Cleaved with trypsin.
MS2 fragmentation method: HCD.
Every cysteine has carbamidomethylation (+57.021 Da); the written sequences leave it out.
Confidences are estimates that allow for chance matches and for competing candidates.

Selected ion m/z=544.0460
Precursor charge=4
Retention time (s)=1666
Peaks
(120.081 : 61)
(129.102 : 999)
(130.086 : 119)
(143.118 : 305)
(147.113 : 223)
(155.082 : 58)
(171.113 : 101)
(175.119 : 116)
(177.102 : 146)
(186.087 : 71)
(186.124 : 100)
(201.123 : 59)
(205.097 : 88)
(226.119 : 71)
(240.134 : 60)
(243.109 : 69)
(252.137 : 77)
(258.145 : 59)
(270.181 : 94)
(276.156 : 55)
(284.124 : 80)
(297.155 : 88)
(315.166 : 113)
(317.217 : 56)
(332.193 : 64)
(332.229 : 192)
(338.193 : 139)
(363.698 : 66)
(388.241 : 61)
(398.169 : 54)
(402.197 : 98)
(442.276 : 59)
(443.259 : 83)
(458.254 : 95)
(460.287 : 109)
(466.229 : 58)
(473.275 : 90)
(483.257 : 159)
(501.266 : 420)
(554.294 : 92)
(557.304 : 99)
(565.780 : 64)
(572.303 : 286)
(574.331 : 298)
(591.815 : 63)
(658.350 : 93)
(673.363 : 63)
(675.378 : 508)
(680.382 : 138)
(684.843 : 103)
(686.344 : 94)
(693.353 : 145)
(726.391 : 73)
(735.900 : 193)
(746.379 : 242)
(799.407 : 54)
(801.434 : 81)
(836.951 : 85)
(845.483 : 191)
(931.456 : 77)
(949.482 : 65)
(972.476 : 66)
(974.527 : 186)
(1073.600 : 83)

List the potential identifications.
KADSVANQGTKVEGITNQGKK
Assignment confidence: 0.99

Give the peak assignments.
129.102 (y1-H2O), 130.086 (y1-NH3), 143.118 (int VA-CO), 147.113 (y1), 171.113 (int VA), 186.087 (int AN), 186.124 (int GK), 240.134 (int SVA-H2O), 243.109 (int NQ), 258.145 (int SVA), 297.155 (b3-H2O), 315.166 (b3), 332.229 (y3), 338.193 (y6++), 402.197 (b4), 442.276 (y4-H2O), 443.259 (y4-NH3), 460.287 (y4), 473.275 (a5), 483.257 (b5-H2O), 501.266 (b5), 554.294 (b6-H2O), 557.304 (y5-NH3), 572.303 (b6), 574.331 (y5), 658.350 (y6-NH3), 675.378 (y6), 680.382 (y13++), 684.843 (b14-NH3++), 686.344 (b7), 693.353 (b14++), 735.900 (y14-NH3++), 801.434 (y15++), 836.951 (y16++), 845.483 (y8), 972.476 (b10), 974.527 (y9), 1073.600 (y10)

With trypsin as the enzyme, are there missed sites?
3 found, after K1, K11 and K20.

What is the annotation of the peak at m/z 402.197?
For m/z 402.197, the assignment is b4: the first 4 residues (KADS), charge 1+.